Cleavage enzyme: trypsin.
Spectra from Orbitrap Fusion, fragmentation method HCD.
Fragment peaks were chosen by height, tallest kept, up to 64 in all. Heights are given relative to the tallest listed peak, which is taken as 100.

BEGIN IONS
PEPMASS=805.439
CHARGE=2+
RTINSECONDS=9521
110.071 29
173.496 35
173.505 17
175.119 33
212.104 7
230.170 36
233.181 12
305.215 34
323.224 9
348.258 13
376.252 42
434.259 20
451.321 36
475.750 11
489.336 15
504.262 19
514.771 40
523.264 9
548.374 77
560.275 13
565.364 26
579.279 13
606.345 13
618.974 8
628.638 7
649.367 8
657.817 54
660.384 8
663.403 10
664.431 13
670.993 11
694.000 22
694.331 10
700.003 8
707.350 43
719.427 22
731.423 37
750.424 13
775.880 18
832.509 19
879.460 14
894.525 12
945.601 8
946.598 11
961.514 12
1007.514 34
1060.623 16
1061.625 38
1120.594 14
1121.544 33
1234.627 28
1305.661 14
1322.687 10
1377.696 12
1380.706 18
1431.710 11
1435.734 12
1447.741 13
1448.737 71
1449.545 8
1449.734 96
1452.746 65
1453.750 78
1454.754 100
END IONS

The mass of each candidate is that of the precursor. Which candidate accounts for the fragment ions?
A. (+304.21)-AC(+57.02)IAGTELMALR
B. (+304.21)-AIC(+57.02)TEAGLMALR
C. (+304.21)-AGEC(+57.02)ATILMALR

B
The matched b and y ions number 9 for A, 13 for B and 7 for C.

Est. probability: 99%
Ion assignments:
| m/z | ion |
|---|---|
| 175.119 | y1 |
| 305.215 | whole tag |
| 348.258 | a1 |
| 376.252 | b1 |
| 489.336 | b2 |
| 649.367 | b3 |
| 660.384 | y6 |
| 731.423 | y7 |
| 879.460 | b5 |
| 961.514 | y9 |
| 1007.514 | b7 |
| 1120.594 | b8 |
| 1121.544 | y10 |
| 1234.627 | y11 |
| 1322.687 | b10 |